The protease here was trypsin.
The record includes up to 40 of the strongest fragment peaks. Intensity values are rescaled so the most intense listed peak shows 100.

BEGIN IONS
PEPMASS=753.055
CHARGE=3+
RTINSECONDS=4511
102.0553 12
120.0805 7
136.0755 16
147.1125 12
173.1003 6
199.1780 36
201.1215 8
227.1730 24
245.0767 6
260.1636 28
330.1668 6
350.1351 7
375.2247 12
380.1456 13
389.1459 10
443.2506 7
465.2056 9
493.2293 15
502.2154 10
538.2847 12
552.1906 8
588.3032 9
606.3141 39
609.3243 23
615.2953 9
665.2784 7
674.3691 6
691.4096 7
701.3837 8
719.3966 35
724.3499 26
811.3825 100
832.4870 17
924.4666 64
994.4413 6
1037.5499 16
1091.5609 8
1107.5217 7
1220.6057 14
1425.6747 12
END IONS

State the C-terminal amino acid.
K = lysine.

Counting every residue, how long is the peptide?
20 residues long.

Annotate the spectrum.
147.1125 → y(1) +K
375.2247 → y(3) +DL
538.2847 → y(4) +Y
609.3243 → y(5) +A
724.3499 → y(6) +D
811.3825 → y(7) +S
924.4666 → y(8) +L
1037.5499 → y(9) +L
1425.6747 → y(13)
227.1730 → b(2) +II
606.3141 → b(5) +YTD
719.3966 → b(6) +I
832.4870 → b(7) +I
1091.5609 → b(10) +SGD
1220.6057 → b(11) +E
588.3032 → b(5)-H2O
701.3837 → b(6)-H2O
199.1780 → a(2)
201.1215 → internal IS
245.0767 → internal DE
330.1668 → internal TDI
350.1351 → internal DAY
380.1456 → internal YTD
443.2506 → internal TDII
493.2293 → internal IYTD
102.0553 → imm(E)
136.0755 → imm(Y)

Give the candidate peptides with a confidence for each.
{"IIYTDIISGDELLSDAYDLK": "99%"}

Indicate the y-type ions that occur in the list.
y1, y3, y4, y5, y6, y7, y8, y9 and y13.

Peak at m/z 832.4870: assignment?
m/z 832.4870 is identified as b(7), representing the first 7 residues (IIYTDII), charge 1+.